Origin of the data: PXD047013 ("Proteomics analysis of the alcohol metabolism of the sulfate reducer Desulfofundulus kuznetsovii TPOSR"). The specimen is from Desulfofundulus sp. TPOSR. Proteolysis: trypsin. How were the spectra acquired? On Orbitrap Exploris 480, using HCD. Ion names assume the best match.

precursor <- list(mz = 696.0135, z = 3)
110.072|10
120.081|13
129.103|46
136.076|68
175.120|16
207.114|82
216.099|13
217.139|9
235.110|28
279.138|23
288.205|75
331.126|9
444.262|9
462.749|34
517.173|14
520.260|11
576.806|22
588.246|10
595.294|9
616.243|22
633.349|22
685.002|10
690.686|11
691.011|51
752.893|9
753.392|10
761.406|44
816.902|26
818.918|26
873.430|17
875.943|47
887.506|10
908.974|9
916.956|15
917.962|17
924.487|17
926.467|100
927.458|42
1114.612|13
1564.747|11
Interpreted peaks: 110.072 = H immonium; 136.076 = Y immonium; 175.120 = y1; 207.114 = a2; 216.099 = internal-TN; 235.110 = b2; 288.205 = y2; 331.126 = internal-TND; 462.749 = y7(2+); 520.260 = y8(2+); 576.806 = y9(2+); 633.349 = y10(2+); 752.893 = y12-17(2+); 753.392 = y12-17(2+)+i; 761.406 = y12(2+); 818.918 = y13(2+); 875.943 = y14(2+); 917.962 = y15-17(2+); 924.487 = y7; 926.467 = y15(2+)
Likeliest peptide: AYTNDQQILDMPHRDLR [firm]
Modifications: none; Molecular formula: C88H140N28O29S; Monoisotopic mass: 2085.0062 Da; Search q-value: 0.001; Order taken from the database: A1-Y2, M11-D15